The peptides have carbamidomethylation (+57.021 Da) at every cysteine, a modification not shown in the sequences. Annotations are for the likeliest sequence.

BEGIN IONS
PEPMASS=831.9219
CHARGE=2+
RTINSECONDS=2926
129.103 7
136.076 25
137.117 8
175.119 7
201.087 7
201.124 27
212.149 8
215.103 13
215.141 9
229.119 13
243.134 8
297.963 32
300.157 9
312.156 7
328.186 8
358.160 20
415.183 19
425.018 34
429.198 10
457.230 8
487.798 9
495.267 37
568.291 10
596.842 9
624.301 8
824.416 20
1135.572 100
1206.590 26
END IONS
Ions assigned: 137.117 is y1-H2O, 201.087 is int EA, 201.124 is int SL, 212.149 is y2, 215.103 is b2, 215.141 is int IE-CO, 229.119 is int DI, 243.134 is int IE, 300.157 is int LEG, 312.156 is int PDV, 328.186 is b3, 358.160 is int DIE, 429.198 is int DIEA, 457.230 is b4, 495.267 is y5, 568.291 is y11^2+, 624.301 is y6, 824.416 is y8, 1135.572 is y11, 1206.590 is y12
Sequence: VDIEAPDVSLEGPEGK(+8)
How sure: 0.99
Modifications: a heavy SILAC label on K16
Formula: C65[13C]6H115N15[15N]2O28
Error: +3.2 ppm
Share of listed intensity explained: 71%
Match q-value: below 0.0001
Protein match: Neuroblast differentiation-associated protein AHNAK (AHNAK, Q09666)
Precursor neutral mass: 1661.829 Da
Order taken from the database: V1-D2, P6-V8, S9-L10, G12-E14, G15-K16

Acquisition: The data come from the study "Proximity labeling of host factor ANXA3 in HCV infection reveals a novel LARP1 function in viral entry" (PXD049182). The peptides result from digestion with trypsin. Spectra were acquired by HCD fragmentation; the instrument was Q Exactive.